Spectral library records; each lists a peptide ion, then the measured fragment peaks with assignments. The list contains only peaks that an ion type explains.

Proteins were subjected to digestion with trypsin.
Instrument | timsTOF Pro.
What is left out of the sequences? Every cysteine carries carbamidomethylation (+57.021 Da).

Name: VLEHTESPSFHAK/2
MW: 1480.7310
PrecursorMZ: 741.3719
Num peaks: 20
479.258 4 b4
502.279 1 y4
561.770 3 y10-H2O²⁺
570.771 4 y10²⁺
580.302 2 b5
635.295 10 y11²⁺
668.320 5 b12²⁺
686.359 4 y6
691.839 3 y12²⁺
709.343 1 b6
773.395 5 y7
796.381 3 b7
902.431 4 y8
980.481 2 b9
1003.480 9 y9
1109.519 2 b10-H2O
1140.537 9 y10
1251.560 4 y11-H2O
1264.596 6 b11
1481.734 100 p
Probability correct: 99%

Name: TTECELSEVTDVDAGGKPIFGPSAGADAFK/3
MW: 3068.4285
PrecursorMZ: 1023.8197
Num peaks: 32
492.172 3 b4
603.206 2 b5-H2O
608.305 1 y6
621.217 5 b5
716.288 3 b6-H2O
734.298 8 b6
760.403 1 y16²⁺
803.325 1 b7-H2O
853.433 2 y18²⁺
863.432 2 y9
902.955 2 y19²⁺
920.442 5 y10
932.372 1 b8-H2O
950.370 3 b8
990.136 2 y29³⁺
1002.507 1 y21-NH3²⁺
1031.429 1 b9-H2O
1049.448 4 b9
1225.114 7 y25²⁺
1277.651 2 y13
1425.675 1 y28-NH3²⁺
1705.842 3 y18
1919.943 7 y20
2020.993 17 y21
2120.073 14 y22
2249.105 14 y23
2336.138 43 y24
2449.215 15 y25
2578.256 13 y26
2738.282 17 y27
2867.337 11 y28
3069.423 100 p
Probability correct: 99%

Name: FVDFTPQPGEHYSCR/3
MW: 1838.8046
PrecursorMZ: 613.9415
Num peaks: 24
219.145 3 a2
235.105 2 internal-DF-CO
263.101 2 internal-DF
362.169 5 b3
364.150 4 internal-DFT
404.174 1 y3-H2O
422.179 2 y3
426.173 1 y6²⁺
454.689 4 y7²⁺
584.244 13 internal-PGEHY
615.768 11 y10²⁺
657.282 1 y11-H2O²⁺
657.787 2 y11-H2O²⁺ iso1
666.294 11 y11²⁺
722.299 7 y5
851.340 4 y6
908.365 6 y7
988.392 6 y8-NH3
1005.415 100 y8
1115.459 15 y9-H2O
1133.472 3 y9
1230.532 19 y10
1478.661 3 y12
1575.666 5 y13-H2O
Probability correct: 99%